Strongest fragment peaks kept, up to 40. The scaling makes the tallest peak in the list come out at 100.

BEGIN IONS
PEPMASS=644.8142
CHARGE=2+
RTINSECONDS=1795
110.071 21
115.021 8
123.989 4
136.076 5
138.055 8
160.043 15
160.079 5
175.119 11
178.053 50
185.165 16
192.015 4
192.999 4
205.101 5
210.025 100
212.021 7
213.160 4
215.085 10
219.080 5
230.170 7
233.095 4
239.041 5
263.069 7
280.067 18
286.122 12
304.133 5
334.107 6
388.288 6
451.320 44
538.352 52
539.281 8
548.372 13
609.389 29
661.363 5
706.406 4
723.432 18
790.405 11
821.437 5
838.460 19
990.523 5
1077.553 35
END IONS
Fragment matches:
451.32	y1
538.35	y2
609.39	y3
723.43	y4
838.46	y5
233.10	b2
304.13	b3
706.41	y4-NH3
821.44	y5-NH3
215.09	b2-H2O
286.12	b3-H2O
205.10	a2
334.11	int AM(+15.99)D
Match: MTAM(+15.99)DNASK(+304.21) (99%)
Molecular formula: C45[13C]7H90N12[15N]2O19S2; Monoisotopic mass: 1287.6124 Da; Cleavages seen: 7 of 8; Precursor neutral mass: 1287.614 Da; Order not shown by the fragments: M1-T2

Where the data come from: The study covers Acyrthosiphon pisum and Mus musculus. Sample details: material: tissue membrane protein fraction (pooled TMT mix of six tissues); tmt channels: kidney, heart, brain, liver, brown adipose tissue, white adipose tissue (2 replicates each), tissue mixture; extract: SDC-ACE enriched de-palmitoylated peptides; method: TMTpro labelling, high pH RP fractionation, Orbitrap Exploris 480, HCD; fraction: high pH fraction 04. Protease: trypsin. The fragmentation method was HCD.